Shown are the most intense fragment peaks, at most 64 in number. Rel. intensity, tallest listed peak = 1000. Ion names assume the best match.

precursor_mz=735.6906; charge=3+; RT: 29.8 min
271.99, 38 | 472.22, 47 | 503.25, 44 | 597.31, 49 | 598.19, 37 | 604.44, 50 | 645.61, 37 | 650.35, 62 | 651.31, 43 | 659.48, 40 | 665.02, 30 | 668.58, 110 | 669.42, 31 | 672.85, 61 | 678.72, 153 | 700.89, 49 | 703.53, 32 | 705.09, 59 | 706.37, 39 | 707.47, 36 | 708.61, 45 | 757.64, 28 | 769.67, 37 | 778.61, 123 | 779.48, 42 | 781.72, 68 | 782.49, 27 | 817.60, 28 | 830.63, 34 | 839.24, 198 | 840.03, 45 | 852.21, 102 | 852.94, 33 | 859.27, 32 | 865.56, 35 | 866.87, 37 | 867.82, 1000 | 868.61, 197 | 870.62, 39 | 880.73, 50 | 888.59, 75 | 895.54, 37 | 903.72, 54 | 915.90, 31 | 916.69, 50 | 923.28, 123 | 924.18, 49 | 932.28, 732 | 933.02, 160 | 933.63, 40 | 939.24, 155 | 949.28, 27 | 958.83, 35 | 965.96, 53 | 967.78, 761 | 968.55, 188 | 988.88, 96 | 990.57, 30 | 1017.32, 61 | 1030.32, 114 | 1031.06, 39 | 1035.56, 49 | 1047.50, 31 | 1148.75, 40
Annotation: 503.25 is y5, 650.35 is y6, 865.56 is y8, 668.58 is y11++, 839.24 is y14++, 867.82 is y15++, 932.28 is y16++, 967.78 is y17++, 678.72 is y18+++, 271.99 is b3, 472.22 is b5, 597.31 is b11++, 852.21 is b15++, 915.90 is b17++, 1030.32 is b19++, 778.61 is b14++ or y7, 923.28 is y16-H2O++ or y16-NH3++
Peptide candidates:
  GDVAEGDLIEH(cam)FSQFGAVEK [tentative]
  GDVAEGDLIE(cam)HFSQFGAVEK [speculative]
The peaks do not settle the modification site.
Precursor neutral mass: 2204.050 Da

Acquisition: Organism of origin: Mus musculus. Sample conditions: material: embryonic stem cells; silac mix: empty vector IP (light) vs Tet1 FLAG IP (heavy). Digestion of the proteins employed trypsin. Precursors were fragmented using CID; instrument: LTQ Orbitrap Velos. Fragment m/z values are accurate only to about 0.5.